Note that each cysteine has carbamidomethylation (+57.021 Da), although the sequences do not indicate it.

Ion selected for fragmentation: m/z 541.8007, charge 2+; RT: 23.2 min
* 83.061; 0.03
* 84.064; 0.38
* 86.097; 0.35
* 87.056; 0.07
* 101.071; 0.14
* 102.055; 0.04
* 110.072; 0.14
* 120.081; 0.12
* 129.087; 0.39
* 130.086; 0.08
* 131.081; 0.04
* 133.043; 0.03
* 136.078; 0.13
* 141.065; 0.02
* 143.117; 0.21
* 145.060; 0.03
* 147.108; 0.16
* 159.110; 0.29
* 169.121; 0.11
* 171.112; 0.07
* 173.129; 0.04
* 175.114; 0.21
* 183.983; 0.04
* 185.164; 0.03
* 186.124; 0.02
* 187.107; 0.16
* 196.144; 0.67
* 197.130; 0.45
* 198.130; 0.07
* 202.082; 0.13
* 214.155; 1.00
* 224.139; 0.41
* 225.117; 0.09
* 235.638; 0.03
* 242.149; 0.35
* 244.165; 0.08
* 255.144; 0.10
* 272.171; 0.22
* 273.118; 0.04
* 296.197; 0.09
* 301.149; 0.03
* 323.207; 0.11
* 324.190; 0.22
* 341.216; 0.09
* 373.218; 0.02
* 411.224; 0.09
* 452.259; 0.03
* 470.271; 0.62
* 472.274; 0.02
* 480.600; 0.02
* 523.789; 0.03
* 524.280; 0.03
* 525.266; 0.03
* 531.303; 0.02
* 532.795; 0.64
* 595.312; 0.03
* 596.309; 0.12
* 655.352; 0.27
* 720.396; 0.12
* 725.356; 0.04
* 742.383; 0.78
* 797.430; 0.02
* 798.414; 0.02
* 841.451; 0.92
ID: QIVSNAPTPR (99%)
Precursor error: -1.1 ppm
Bond coverage: 6 of 9
Precursor neutral mass: 1081.587 Da
Ion assignments: 86.097 = imm L/I; 87.056 = imm N; 101.071 = a1; 187.107 = internal VS; 202.082 = internal SN; 214.155 = a2; 224.139 = b2-H2O; 242.149 = b2; 255.144 = y2-NH3; 272.171 = y2; 273.118 = internal SNA; 301.149 = internal VSN; 323.207 = b3-H2O; 324.190 = b3-NH3; 341.216 = b3; 373.218 = y3; 411.224 = b4-NH3; 452.259 = y4-H2O; 470.271 = y4; 524.280 = b5-H2O; 525.266 = b5-NH3; 532.795 = prec-H2O^2; 595.312 = b6-H2O; 655.352 = y6; 725.356 = y7-NH3; 742.383 = y7; 841.451 = y8

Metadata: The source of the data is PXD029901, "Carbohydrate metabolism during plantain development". organism=Musa AAB Group. Fruit pulp proteomes of two plantain banana cultivars were followed from bunch emergence to maturity to study starch and sugar synthesis and breakdown. Five plants per cultivar were sampled repeatedly, one fruit per plant, at successive weeks after bunch emergence (6 to 12 weeks analysed by proteomics), combined with metabolite quantification and flux modelling. Peptides were produced with trypsin as the protease. Spectra were acquired on Q Exactive.